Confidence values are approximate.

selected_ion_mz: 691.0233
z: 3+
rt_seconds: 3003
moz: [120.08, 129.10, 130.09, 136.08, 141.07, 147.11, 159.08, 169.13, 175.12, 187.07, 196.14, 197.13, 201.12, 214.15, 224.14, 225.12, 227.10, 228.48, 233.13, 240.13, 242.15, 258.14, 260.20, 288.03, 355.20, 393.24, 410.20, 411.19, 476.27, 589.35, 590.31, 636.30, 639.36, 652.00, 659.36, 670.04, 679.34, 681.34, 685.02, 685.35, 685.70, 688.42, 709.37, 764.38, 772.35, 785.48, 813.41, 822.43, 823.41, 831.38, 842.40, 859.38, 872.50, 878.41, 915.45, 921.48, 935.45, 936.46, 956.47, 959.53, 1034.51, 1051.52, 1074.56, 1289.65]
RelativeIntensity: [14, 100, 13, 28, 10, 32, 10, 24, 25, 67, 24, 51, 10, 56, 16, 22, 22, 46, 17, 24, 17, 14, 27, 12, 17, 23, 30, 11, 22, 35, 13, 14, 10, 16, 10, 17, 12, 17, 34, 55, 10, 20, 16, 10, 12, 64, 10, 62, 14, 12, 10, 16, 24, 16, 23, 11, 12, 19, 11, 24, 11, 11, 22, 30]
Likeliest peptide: QLGEPEKSQDSSPVLSELK
P(correct): 0.99
Calculated monoisotopic mass: 2070.0481 Da
Precursor mass error: -0.0 ppm
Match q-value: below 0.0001
Taxon: Homo sapiens
Neutral mass: 2070.048 Da
Order not fixed by the main ion series: Q1-L2, G3-E4, P5-E6, S8-Q9, S16-E17
Annotated peaks: y1-18 at 129.10 | y1-17 at 130.09 | y1 at 147.11 | internal GE-28 at 159.08 | internal PV-28 at 169.13 | internal GE at 187.07 | internal PV at 197.13 | internal LS at 201.12 | a2 at 214.15 | b2-18 at 224.14 | b2-17 at 225.12 | internal EP at 227.10 | internal EK-18 at 240.13 | b2 at 242.15 | internal EK at 258.14 | y2 at 260.20 | internal PEK at 355.20 | y7^2 at 393.24 | b4-18 at 410.20 | b4-17 at 411.19 | y4 at 476.27 | y5 at 589.35 | b6-18 at 636.30 | prec-18^3 at 685.02 | prec-17^3 at 685.35 | y6 at 688.42 | y13^2 at 709.37 | b7-18 at 764.38 | y7 at 785.48 | y15-18^2 at 813.41 | y15^2 at 822.43 | y8 at 872.50 | y17^2 at 915.45 | y9 at 959.53 | y10 at 1074.56 | y12 at 1289.65

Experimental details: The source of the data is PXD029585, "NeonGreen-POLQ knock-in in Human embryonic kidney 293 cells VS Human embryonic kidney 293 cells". Sample from Homo sapiens. Sample conditions: strain: HEK-293T; material: nuclear extract; extract: mNeonGreen-Trap immunoprecipitation. Proteolysis: trypsin. MS/MS on Orbitrap Exploris 480, fragmentation by HCD.